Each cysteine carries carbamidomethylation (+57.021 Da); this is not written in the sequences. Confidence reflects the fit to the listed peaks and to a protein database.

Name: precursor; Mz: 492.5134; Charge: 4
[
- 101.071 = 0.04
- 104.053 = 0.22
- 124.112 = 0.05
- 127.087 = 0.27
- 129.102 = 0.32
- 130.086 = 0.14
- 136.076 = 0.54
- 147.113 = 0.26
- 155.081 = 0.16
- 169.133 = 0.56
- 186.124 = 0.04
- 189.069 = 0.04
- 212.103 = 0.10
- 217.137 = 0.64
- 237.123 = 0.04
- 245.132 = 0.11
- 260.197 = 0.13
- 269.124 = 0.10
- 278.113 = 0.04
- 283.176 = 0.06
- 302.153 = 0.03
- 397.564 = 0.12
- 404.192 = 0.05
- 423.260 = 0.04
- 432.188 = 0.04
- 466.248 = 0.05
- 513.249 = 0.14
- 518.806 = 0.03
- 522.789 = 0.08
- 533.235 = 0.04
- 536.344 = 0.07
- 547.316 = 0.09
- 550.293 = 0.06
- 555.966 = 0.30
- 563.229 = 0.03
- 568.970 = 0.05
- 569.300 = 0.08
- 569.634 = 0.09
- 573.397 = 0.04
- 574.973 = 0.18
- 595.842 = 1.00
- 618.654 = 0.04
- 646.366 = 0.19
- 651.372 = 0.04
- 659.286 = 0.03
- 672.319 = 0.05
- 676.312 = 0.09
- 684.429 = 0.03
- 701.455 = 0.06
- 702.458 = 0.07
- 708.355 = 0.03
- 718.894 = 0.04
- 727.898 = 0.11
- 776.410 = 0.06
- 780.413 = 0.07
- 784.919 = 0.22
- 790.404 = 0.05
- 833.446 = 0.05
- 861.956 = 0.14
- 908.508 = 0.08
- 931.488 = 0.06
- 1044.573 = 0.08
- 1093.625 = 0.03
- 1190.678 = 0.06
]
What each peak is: {"104.053": "M immonium", "127.087": "internal-GP-CO", "129.102": "y1-H2O", "130.086": "y1-NH3", "136.076": "Y immonium", "147.113": "y1", "155.081": "internal-GP", "186.124": "internal-GK", "189.069": "internal-MG", "212.103": "internal-PN", "217.137": "a2", "245.132": "b2", "260.197": "y2", "269.124": "internal-GPN", "278.113": "internal-NY", "283.176": "internal-PGK", "302.153": "b3", "397.564": "y10^3", "423.260": "y3", "432.188": "internal-GPNY", "513.249": "b5", "518.806": "y8^2", "536.344": "y4", "547.316": "y9^2", "555.966": "y14^3", "574.973": "y15^3", "595.842": "y10^2", "618.654": "y16^3", "646.366": "y11^2", "651.372": "y5", "659.286": "b6-NH3", "676.312": "b6", "718.894": "y12-H2O^2", "727.898": "y12^2", "776.410": "y13-NH3^2", "780.413": "y6", "784.919": "y13^2", "833.446": "y14^2", "861.956": "y15^2", "908.508": "y7", "1093.625": "y9", "1190.678": "y10"}
Ranked matches:
* IMGPNYTPGKKEDLYLK: 0.99
Elemental formula: C90H143N21O26S
Mass error: +0.6 ppm
Share of listed intensity explained: 79%
Bonds covered: 16 of 16
Protein match: Elongation factor 2 (EEF2, P13639)
Measured neutral mass: 1966.024 Da
Order not fixed by the main ion series: none

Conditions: The analysed material came from Homo sapiens. The proteins underwent trypsin digestion. Which fragmentation method? HCD.